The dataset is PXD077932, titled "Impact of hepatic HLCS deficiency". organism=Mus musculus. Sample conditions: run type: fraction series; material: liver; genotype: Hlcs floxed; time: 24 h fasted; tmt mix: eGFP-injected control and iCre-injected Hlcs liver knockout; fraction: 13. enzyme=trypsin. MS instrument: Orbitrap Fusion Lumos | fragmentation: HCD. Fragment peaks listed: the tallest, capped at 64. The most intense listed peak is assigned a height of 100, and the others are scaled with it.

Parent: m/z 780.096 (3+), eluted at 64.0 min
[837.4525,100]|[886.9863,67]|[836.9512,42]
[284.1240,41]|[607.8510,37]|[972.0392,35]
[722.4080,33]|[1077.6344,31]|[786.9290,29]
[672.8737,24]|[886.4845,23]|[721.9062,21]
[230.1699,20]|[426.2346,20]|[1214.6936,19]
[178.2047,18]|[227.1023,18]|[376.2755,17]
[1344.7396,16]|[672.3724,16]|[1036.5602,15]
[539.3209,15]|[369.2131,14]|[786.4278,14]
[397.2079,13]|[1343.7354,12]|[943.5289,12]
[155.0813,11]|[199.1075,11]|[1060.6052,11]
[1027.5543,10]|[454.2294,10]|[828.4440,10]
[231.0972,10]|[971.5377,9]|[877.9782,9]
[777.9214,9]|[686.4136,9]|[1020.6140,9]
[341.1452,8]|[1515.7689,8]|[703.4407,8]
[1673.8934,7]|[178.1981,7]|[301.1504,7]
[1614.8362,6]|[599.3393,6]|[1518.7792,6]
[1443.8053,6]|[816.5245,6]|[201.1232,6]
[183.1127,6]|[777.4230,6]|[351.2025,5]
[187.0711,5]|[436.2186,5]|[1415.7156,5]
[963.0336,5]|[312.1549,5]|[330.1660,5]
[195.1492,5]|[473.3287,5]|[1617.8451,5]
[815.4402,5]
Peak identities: 836.9512 is y13^2 | 284.1240 is internal GPE | 607.8510 is y9^2 | 722.4080 is y11^2+i | 1077.6344 is y8 | 672.8737 is y10^2+i | 886.4845 is y14^2 | 721.9062 is y11^2 | 230.1699 is intact tag | 426.2346 is a5 | 1214.6936 is y9 | 376.2755 is y1 | 1344.7396 is y10+i | 672.3724 is y10^2 | 539.3209 is y8^2 | 369.2131 is a4 | 786.4278 is y12^2 | 397.2079 is b4 | 1343.7354 is y10 | 1060.6052 is y8-NH3 | 1027.5543 is y17-NH3^2 | 454.2294 is b5 | 828.4440 is y13-NH3^2 | 971.5377 is y16^2 | 877.9782 is y14-NH3^2 | 777.9214 is y12-NH3^2 | 686.4136 is y4-NH3 | 1020.6140 is y7 | 341.1452 is internal GPEG | 703.4407 is y4 | 599.3393 is y9-NH3^2 | 816.5245 is y5 | 777.4230 is y12-H2O^2 | 436.2186 is b5-H2O | 963.0336 is y16-NH3^2 | 312.1549 is internal VTE-H2O | 330.1660 is internal VTE
Candidates, best first:
1) IGPEGLVTEVEHGGFLGNRK[TMT6plex]: near certain
Modified residues: a TMT 6/10/11-plex tag on K20 | Formula: C101[13C]4H169N28[15N]O31 | Intensity explained: 57% | Bond coverage: 13 of 19 | Species: Mus musculus | Residues whose order the peaks leave open: I1-E4, G14-F15, G17-R19